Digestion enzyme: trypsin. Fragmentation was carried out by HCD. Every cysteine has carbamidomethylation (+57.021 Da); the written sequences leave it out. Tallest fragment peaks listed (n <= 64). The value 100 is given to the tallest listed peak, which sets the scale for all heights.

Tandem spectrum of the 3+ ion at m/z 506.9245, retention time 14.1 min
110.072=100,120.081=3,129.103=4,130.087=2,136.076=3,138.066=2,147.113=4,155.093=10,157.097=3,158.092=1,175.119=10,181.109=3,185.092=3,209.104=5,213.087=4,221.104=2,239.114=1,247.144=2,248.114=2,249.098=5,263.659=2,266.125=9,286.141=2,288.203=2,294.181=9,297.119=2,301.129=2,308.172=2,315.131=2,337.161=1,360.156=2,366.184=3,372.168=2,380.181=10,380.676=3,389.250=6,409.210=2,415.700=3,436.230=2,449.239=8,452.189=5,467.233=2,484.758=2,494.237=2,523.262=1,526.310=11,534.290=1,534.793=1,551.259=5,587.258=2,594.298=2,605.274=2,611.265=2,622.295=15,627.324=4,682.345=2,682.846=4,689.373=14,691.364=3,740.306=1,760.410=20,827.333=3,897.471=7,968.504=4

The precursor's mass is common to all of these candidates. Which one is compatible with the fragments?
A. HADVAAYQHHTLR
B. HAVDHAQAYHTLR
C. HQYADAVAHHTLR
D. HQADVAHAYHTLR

D; HQADVAHAYHTLR.

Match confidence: confident, 99%
What each peak is:
110.072  imm(H)
136.076  imm(Y)
158.092  y1-NH3
175.119  y1
181.109  AH-CO internal
209.104  AH internal
221.104  HT-H2O internal
239.114  HT internal
248.114  b2-H2O
249.098  b2-NH3
263.659  y4++
266.125  b2
286.141  ADV internal
288.203  y2
301.129  YH internal
308.172  VAH internal
315.131  QAD internal
337.161  b3
372.168  HAY internal
380.181  b7++
389.250  y3
415.700  b8++
449.239  y7++
452.189  b4
484.758  y8++
523.262  a5
526.310  y4
534.290  y9++
534.793  y9++ iso1
551.259  b5
594.298  a6
605.274  b6-NH3
622.295  b6
627.324  y11++
682.345  y12-H2O++
682.846  y12-NH3++
689.373  y5
760.410  y6
897.471  y7
968.504  y8